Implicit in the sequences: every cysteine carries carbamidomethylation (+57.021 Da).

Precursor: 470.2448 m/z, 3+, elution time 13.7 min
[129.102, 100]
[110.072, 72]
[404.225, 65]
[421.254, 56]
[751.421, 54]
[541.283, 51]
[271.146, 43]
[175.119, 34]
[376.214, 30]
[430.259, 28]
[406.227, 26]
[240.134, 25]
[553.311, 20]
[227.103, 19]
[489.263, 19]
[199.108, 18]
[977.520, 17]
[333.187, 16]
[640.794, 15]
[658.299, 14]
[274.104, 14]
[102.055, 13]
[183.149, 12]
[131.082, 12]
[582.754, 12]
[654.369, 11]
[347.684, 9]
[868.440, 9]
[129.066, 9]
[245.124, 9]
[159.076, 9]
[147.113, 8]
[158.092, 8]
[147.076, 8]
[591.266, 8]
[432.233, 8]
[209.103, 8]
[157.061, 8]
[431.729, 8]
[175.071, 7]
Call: SSEKPEPLHAASR, firm
Molecular formula: C59H97N19O21 | Theoretical neutral mass: 1407.7106 Da | Mass error: +1.4 ppm | Explained intensity: 65% | Bonds covered: 9 of 12 | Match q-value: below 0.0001 | Protein's organism: Mytilus edulis | Measured neutral mass: 1407.713 Da | Stretches of unproven order: P5-E6, A11-S12
Ions assigned:
* 175.119 = y1 +R
* 333.187 = y3 +AS
* 404.225 = y4 +A
* 541.283 = y5 +H
* 271.146 = y5(2+)
* 654.369 = y6 +L
* 751.421 = y7 +P
* 376.214 = y7(2+)
* 977.520 = y9 +PE
* 489.263 = y9(2+)
* 553.311 = y10(2+) +K
* 175.071 = b2 +SS
* 658.299 = b6
* 868.440 = b8 +PL
* 158.092 = y1-NH3
* 245.124 = y2-NH3
* 431.729 = y8-H2O(2+)
* 157.061 = b2-H2O
* 147.076 = a2
* 131.082 = internal AS-CO
* 159.076 = internal AS
* 199.108 = internal PE-CO
* 209.103 = internal HA
* 227.103 = internal PE
* 102.055 = imm(E)
* 110.072 = imm(H)
* 432.233 = y8-H2O(2+)+i

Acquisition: Sampled organism(s): Mytilus edulis. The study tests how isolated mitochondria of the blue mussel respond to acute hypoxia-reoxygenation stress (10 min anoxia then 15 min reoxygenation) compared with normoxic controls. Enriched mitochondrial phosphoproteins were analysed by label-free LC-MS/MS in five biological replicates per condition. Sample details: material: digestive gland mitochondria; extract: phosphoprotein enrichment; treatment: hypoxia-reoxygenation (10 min anoxia, 15 min reoxygenation). The enzyme used for digestion was trypsin. Note that the instrument was Q Exactive.